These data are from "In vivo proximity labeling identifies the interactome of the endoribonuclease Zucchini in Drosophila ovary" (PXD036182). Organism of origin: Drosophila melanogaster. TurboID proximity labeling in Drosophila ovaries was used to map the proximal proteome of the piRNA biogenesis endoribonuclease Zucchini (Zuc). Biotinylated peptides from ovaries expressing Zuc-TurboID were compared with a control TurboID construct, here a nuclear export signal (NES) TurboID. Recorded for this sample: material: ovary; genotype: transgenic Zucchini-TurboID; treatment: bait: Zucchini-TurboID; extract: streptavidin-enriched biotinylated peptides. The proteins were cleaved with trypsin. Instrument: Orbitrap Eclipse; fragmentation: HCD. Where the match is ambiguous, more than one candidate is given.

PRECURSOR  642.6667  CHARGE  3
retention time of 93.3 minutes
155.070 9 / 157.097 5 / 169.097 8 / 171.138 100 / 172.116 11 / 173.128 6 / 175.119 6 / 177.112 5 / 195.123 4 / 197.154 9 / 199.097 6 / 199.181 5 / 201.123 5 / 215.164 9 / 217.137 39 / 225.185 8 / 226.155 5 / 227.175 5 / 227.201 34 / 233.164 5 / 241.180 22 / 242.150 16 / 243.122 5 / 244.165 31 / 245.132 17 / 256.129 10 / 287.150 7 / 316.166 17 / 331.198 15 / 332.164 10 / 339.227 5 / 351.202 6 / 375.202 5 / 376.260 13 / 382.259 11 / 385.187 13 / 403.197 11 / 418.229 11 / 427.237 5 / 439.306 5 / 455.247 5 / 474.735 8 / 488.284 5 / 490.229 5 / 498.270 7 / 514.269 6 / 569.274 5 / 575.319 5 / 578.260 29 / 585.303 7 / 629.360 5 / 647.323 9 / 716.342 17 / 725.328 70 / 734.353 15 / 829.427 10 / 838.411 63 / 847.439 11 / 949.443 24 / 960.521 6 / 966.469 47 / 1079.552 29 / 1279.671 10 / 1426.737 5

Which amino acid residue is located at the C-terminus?
K = lysine.

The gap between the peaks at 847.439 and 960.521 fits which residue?
The residue mass of leucine or isoleucine (L/I) is 113.084, which matches the gap of 113.082.

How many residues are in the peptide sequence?
17 amino acid residues.

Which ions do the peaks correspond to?
244.165	y2
331.198	y3
418.229	y4
578.260	y5
725.328	y6
838.411	y7
966.469	y8
1079.552	y9
1279.671	y11
1426.737	y12
245.132	b2
332.164	b3
647.323	b6
734.353	b7
847.439	b8
960.521	b9
226.155	y2-H2O
157.097	y3-H2O 2+
949.443	y8-NH3
474.735	y8-H2O 2+
716.342	b7-H2O
829.427	b8-H2O
217.137	a2
169.097	internal-PA
173.128	internal-LS-CO
199.181	internal-IL-CO
201.123	internal-LS
227.175	internal-IL
242.150	internal-LQ
256.129	internal-SPA
316.166	internal-PAF
403.197	internal-SPAF

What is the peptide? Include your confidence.
* MLSPAFSILQLFC[Carbamidomethyl]SSPK (very strong, 99%)